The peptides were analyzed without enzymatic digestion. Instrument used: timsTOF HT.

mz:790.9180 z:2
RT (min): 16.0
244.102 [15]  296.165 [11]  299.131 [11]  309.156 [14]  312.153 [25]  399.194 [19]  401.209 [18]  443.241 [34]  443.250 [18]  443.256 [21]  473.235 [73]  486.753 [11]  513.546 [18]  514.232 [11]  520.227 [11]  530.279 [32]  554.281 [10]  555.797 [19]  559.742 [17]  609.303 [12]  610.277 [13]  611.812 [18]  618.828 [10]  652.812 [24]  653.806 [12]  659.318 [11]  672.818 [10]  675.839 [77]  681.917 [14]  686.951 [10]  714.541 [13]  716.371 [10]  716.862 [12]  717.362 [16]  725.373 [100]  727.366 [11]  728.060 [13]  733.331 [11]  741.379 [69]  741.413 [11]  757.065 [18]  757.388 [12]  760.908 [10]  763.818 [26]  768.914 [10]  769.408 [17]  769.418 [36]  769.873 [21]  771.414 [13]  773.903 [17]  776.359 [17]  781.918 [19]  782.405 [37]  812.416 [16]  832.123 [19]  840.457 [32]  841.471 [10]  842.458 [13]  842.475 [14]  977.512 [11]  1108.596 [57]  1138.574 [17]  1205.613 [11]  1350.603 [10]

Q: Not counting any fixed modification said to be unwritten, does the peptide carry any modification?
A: No reportable modification.

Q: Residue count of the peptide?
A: 15 residues.

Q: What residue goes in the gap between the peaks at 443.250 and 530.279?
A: Spacing 87.029 -> serine (S), residue mass 87.032.

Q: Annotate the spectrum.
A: b14^2 at 725.373 | b13^2 at 675.839 | b4 at 473.235 | y7 at 741.379 | y11 at 1108.596 | p-NH3^2 at 782.405 | b7 at 769.418 | y5 at 530.279 | b8 at 840.457 | int. PDV at 312.153 | p-H2O^2 at 781.918 | y4 at 443.250 | b11 at 1138.574 | y8 at 812.416 | b14-NH3^2 iso1 at 717.362 | b14-NH3^2 at 716.862 | y12-H2O at 1205.613 | b14-H2O^2 at 716.371

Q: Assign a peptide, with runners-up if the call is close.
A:
1. KTQDPAKAPNSPDVL (0.99)

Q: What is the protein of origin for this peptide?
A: Argininosuccinate synthase (Ass1, P16460), residues 209 to 223.

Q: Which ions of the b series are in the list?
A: b4, b7, b8, b11, b13 and b14.

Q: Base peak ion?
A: What appears at m/z 725.373 is b14^2, namely the first 14 residues (KTQDPAKAPNSPDV), charge 2+.

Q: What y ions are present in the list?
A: y4, y5, y7, y8 and y11.